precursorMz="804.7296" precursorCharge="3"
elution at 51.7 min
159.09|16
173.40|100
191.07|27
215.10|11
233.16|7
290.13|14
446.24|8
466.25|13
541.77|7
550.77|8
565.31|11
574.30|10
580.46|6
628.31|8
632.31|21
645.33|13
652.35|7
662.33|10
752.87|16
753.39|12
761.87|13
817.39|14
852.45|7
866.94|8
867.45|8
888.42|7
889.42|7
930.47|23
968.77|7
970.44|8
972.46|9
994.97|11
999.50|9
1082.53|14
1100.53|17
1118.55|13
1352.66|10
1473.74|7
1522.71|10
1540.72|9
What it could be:
#1 FLNAQAGDLSTYATSPIWSVVDG, probability 0.99
Modifications: none; Chemical formula: C109H162N26O36; Error: +1.0 ppm; Intensity explained: 43%; Backbone bonds with an ion: 11 of 22; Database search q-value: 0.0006; Source protein: Periplasmic oligopeptide-binding protein (oppA, A0A0D8FXN5); Measured neutral mass: 2411.167 Da; Cleavage: one end was not made by the enzyme
Assignments: 191.07 (y2), 930.47 (b9), 1100.53 (b11-H2O), 159.09 (imm(W)), 817.39 (b8), 290.13 (y3), 645.33 (b6), 1118.55 (b11), 215.10 (int VD), 1522.71 (b15-H2O), 574.30 (b5), 662.33 (y6), 1352.66 (b13), 999.50 (b10-H2O), 1540.72 (b15), 446.24 (b4), 628.31 (b6-NH3), 233.16 (a2)

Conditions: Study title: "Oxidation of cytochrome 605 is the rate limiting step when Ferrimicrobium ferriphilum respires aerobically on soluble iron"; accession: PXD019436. The sample was taken from Ferrimicrobium acidiphilum DSM 19497. Recorded for this sample: run type: fraction series; strain: DSM 19497; material: cells; fraction: basic reverse phase fraction 03. The peptides result from digestion with trypsin. Run on Orbitrap Fusion, fragmented with HCD.